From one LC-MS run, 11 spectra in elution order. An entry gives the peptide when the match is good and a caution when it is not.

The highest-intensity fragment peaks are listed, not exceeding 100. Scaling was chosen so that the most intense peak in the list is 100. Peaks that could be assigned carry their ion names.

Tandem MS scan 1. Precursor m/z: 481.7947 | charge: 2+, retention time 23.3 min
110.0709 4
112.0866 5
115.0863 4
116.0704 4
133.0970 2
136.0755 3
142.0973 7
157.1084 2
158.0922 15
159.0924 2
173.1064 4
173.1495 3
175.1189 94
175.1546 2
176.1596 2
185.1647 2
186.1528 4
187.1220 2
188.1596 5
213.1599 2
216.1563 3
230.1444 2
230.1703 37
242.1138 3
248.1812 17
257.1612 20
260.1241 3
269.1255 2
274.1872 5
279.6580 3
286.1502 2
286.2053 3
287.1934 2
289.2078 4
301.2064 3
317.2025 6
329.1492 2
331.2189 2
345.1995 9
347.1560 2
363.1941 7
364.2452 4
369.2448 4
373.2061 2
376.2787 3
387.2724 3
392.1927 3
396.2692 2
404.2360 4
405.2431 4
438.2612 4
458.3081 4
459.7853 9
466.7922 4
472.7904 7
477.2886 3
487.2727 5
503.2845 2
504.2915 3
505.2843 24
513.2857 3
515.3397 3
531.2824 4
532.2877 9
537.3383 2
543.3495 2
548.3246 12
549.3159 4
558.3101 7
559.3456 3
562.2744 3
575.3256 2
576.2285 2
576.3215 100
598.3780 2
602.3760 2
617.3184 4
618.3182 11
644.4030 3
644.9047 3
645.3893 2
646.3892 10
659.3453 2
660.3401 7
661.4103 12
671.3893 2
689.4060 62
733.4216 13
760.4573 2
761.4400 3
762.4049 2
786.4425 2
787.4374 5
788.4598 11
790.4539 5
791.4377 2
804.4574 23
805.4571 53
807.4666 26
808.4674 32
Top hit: no confident match

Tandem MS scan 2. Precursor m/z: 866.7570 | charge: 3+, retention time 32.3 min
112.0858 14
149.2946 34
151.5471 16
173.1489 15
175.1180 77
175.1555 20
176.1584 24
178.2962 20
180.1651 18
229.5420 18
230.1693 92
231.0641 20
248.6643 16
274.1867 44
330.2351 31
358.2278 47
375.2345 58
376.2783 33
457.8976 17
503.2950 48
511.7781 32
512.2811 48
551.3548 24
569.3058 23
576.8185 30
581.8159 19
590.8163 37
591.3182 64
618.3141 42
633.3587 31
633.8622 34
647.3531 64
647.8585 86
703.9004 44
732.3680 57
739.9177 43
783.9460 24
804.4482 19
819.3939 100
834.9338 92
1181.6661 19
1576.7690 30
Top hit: none found

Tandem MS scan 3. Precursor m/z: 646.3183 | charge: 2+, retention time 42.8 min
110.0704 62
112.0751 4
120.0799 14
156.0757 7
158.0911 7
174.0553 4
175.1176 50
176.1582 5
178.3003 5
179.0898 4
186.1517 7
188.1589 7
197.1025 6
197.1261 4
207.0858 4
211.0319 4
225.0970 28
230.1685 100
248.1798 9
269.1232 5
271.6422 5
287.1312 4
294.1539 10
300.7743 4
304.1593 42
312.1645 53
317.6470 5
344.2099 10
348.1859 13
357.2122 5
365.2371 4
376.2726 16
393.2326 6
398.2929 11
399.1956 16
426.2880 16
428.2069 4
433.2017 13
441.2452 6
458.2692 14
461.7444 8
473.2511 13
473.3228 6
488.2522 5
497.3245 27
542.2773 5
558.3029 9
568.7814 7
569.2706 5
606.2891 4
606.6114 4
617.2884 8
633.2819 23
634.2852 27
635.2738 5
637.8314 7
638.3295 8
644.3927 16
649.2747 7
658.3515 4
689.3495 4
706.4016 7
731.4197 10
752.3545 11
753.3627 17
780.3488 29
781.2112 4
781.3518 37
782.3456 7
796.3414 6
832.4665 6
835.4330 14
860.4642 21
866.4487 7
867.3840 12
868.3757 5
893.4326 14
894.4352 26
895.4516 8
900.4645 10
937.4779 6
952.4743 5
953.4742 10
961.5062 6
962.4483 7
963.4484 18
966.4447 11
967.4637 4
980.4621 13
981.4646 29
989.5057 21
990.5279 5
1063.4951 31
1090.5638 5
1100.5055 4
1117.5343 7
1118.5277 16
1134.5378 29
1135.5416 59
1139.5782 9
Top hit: no confident match

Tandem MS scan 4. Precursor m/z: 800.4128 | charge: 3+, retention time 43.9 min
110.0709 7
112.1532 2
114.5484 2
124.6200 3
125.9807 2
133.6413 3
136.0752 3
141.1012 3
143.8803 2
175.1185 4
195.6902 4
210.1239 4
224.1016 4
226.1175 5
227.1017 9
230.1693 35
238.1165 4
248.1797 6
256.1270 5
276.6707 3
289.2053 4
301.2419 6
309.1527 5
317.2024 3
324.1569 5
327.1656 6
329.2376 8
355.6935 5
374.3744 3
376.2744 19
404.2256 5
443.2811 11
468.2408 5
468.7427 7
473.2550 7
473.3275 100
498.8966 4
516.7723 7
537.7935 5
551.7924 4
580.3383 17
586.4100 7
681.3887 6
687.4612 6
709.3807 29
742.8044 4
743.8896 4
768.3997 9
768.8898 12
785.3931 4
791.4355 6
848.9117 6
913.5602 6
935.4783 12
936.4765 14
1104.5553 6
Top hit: unidentified

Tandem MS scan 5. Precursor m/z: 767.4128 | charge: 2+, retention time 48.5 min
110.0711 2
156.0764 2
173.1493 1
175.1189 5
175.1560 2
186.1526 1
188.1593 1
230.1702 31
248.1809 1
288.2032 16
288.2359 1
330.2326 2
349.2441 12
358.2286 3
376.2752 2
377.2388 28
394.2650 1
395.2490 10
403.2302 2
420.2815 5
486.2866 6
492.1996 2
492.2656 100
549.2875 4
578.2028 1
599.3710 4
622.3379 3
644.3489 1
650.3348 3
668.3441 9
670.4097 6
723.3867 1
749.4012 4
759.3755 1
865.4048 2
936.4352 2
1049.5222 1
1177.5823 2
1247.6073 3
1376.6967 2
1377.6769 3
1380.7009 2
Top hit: unknown
Several fragments fit a peptide of similar m/z: (tmt)-QQLAPYSDDLR/2 at m/z 767.91, with y1 175.1189, y2 288.2032, y3 403.2302, b2 486.2866, b3 599.3710, b4 670.4097, y7 865.4048, y9 1049.5222, y10 1177.5823, b9 1247.6073

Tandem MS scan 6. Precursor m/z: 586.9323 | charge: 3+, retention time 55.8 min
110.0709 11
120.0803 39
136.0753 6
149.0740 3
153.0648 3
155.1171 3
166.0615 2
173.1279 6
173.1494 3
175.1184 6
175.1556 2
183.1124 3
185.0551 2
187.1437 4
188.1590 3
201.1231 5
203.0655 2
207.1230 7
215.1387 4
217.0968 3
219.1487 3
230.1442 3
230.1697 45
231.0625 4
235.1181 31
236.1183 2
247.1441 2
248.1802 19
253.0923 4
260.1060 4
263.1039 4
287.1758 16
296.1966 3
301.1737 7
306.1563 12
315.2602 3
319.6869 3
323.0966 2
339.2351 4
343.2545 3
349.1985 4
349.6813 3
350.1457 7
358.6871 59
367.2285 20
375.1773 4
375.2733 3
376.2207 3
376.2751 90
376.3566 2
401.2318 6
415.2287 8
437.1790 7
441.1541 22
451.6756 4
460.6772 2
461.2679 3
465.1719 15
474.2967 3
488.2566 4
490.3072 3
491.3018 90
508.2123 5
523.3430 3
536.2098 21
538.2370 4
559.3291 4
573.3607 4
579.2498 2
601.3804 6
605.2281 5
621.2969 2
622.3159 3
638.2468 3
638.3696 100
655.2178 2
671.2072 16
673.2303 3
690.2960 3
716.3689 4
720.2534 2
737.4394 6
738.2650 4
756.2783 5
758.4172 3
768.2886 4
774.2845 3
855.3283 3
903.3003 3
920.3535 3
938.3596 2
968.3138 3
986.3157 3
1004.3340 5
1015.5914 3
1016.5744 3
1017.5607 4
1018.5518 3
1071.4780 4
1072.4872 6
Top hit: no peptide assigned

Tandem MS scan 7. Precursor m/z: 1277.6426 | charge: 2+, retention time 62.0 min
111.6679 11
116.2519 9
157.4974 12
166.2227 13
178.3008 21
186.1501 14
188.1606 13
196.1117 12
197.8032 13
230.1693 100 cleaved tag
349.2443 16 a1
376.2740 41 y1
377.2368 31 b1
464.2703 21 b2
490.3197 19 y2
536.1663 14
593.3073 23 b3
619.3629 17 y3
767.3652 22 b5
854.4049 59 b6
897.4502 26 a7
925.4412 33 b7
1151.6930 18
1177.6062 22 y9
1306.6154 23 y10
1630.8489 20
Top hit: (tmt)-FSESSSAPIIEGSGEVEENK(tmt) (confidence 95%)
PTMs: a TMT 6/10/11-plex tag on the N-terminus and a TMT 6/10/11-plex tag on K20
Precursor error: -5.7 ppm
Share of listed intensity explained: 73%
Protein: Versican core protein (Vcan, Q62059)
Order not fixed by the main ion series: P8-I10, G12-E17

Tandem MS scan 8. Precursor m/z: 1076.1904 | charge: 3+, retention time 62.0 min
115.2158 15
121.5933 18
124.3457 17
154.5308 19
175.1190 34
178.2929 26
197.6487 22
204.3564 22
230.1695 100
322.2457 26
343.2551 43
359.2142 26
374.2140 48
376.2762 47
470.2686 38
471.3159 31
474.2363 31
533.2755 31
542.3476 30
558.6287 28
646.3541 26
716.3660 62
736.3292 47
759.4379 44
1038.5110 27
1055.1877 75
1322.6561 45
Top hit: unknown

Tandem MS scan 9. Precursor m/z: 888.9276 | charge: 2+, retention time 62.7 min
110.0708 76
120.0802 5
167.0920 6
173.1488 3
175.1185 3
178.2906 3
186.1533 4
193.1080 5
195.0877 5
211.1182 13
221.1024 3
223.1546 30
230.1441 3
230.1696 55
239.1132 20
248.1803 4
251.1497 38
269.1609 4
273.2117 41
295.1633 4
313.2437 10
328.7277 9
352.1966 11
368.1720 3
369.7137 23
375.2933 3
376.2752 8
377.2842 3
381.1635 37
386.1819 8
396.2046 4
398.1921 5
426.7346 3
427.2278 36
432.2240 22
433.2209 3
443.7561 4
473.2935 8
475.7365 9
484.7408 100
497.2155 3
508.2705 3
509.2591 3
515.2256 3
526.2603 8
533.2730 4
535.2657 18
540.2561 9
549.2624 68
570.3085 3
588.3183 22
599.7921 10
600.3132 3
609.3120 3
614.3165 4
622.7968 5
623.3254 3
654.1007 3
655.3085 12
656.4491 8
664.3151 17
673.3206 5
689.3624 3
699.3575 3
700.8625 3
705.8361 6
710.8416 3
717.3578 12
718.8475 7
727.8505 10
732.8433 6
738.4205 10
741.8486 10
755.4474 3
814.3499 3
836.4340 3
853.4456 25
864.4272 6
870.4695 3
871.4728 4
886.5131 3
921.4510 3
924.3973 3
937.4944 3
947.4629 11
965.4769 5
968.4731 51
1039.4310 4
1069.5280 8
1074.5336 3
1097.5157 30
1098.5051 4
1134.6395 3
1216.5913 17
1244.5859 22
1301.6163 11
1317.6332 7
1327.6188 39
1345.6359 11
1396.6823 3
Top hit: unknown

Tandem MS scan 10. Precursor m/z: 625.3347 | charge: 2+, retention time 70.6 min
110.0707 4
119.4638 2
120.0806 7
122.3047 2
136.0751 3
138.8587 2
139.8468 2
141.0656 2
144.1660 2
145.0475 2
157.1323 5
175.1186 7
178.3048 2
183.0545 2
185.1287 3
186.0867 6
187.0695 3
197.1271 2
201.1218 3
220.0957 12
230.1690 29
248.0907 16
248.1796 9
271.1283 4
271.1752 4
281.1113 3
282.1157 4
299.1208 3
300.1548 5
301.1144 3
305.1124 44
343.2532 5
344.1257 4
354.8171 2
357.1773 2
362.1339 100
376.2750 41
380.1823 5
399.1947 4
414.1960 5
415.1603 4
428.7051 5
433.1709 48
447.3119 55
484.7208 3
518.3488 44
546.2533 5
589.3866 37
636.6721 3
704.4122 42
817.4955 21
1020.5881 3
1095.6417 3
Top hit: no confident match

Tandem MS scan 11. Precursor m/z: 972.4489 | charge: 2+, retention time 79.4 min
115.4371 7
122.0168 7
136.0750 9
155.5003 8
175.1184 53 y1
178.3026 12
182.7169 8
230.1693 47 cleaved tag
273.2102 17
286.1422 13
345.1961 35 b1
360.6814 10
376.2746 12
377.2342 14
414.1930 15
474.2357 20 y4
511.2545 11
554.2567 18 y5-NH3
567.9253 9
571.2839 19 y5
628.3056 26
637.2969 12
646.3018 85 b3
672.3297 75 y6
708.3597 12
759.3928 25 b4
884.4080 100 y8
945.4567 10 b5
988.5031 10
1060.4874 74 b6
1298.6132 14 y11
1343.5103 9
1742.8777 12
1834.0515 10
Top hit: (tmt)-DWDLWDPDTPPSDR (confidence 99%)
PTMs: a TMT 6/10/11-plex tag on the N-terminus
Precursor error: -3.5 ppm
Share of listed intensity explained: 70%
Order not fixed by the main ion series: W2-D3, P7-D8, P11-D13

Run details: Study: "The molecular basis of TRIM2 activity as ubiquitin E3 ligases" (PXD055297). The study's record names Homo sapiens and Mus musculus. Lysis, reduction/alkylation, SP3 trypsin digestion, TMT isobaric labelling, pooling, offline high pH reversed-phase fractionation; nanoLC C18 with DDA on Orbitrap Fusion Lumos, positive mode. Sample details: method: TMT isobaric labelling, high pH reversed-phase fractionation, nanoLC-MS/MS DDA; fraction: fraction 7. Enzymatic digestion was performed using trypsin. The technique used to fragment the peptides was HCD.